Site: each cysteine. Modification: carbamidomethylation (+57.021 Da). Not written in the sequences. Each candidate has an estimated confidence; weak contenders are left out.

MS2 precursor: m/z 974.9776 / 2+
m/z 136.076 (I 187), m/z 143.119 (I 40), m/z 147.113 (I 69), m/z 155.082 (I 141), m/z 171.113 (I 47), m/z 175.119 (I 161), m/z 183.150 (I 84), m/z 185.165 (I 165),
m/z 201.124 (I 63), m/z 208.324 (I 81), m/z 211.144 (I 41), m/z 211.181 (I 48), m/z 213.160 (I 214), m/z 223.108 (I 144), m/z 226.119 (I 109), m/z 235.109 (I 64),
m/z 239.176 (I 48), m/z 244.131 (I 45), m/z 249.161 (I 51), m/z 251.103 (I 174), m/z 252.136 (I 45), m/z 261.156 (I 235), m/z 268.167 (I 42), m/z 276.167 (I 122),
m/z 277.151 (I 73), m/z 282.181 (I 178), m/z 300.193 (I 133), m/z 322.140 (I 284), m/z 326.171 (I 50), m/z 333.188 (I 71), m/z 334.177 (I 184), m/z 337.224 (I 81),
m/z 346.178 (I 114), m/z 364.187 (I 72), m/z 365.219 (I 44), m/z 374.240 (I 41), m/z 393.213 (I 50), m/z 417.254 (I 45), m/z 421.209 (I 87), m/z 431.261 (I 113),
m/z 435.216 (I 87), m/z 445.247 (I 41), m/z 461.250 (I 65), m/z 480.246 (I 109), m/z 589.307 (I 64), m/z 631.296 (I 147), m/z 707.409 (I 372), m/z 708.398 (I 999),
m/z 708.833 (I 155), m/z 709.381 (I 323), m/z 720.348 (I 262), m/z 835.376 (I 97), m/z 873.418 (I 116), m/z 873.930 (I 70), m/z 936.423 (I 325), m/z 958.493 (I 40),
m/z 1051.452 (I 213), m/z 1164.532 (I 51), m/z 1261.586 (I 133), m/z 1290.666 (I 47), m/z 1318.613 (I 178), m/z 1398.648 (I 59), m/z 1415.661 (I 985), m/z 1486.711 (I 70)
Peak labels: {"1415.661": "y13", "936.423": "y8", "322.140": "internal-SYA", "720.348": "y6", "213.160": "b2", "1051.452": "y9", "136.076": "imm. Y", "282.181": "b3-H2O", "1318.613": "y12", "251.103": "internal-SY", "185.165": "a2", "175.119": "y1", "631.296": "y11^2", "223.108": "internal-SY-CO", "155.082": "internal-PG", "1261.586": "y11", "300.193": "b3", "346.178": "internal-LSY-H2O", "480.246": "internal-PGPLD", "226.119": "internal-APG", "835.376": "y7", "183.150": "internal-PL-CO", "364.187": "internal-LSY", "333.188": "y3", "1486.711": "y14", "461.250": "y4", "235.109": "internal-YA", "589.307": "y5", "201.124": "internal-LS", "1398.648": "y13-NH3", "1164.532": "y10", "326.171": "internal-PLD", "252.136": "internal-PGP", "365.219": "internal-PGPL", "268.167": "internal-GPL", "445.247": "b4-H2O", "211.144": "internal-PL"}
Proposed sequence: VLSYAPGPLDTDMQQSAR
Match probability: 99%
Alternatives: none
Mods: none
Chemical formula: C83H133N23O29S
Monoisotopic mass: 1947.9360 Da
Intensity explained: 59%
Backbone bonds with an ion: 15 of 17
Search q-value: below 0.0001
Protein match: Sepiapterin reductase (SPR, A0ABI7XKL8)
Location: 199-216
Neutral mass: 1947.941 Da
Residues whose order the peaks leave open: V1-L2, S16-A17

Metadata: The sample derives from Felis catus. Peptides were produced with trypsin as the protease. The peptide ions were fragmented by HCD; the mass spectrometer was Q Exactive HF.